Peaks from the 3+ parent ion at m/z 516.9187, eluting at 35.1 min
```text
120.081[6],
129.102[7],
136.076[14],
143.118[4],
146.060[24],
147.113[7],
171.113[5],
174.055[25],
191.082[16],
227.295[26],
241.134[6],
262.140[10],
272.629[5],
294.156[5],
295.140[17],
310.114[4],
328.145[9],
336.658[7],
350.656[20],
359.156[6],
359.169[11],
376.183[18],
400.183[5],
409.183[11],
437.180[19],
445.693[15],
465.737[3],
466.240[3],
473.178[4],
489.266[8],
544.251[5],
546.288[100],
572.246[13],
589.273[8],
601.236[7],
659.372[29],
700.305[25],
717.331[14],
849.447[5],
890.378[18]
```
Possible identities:
#1 VGHDYQW[Trp->Kynurenin]IGLNDK (0.90)
PTMs: oxidation to kynurenine on W7 | Molecular formula: C69H101N19O22 | Calculated mass: 1547.7369 Da | Mass error: -1.7 ppm | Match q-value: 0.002 | Taxon: Homo sapiens | Observed mass: 1547.734 Da
Peak identities:
129.10	a2
136.08	immonium Y
143.12	internal-IG-CO
147.11	y1
171.11	internal-IG
262.14	y2
294.16	b3
310.11	internal-GHD
350.66	b6++
359.16	y3-NH3
376.18	y3
400.18	internal-GLND
409.18	b4
437.18	b7-NH3++
445.69	b7++
473.18	internal-GHDY
489.27	y4
544.25	a5
546.29	y5
572.25	b5
659.37	y6
700.31	b6
849.45	y7
890.38	b7

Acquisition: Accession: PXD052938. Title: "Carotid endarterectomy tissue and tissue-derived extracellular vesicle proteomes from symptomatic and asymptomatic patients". Material from Homo sapiens was analysed. Proteins were proteolysed with trypsin. Mass spectrometer Orbitrap Exploris 480, fragmentation HCD.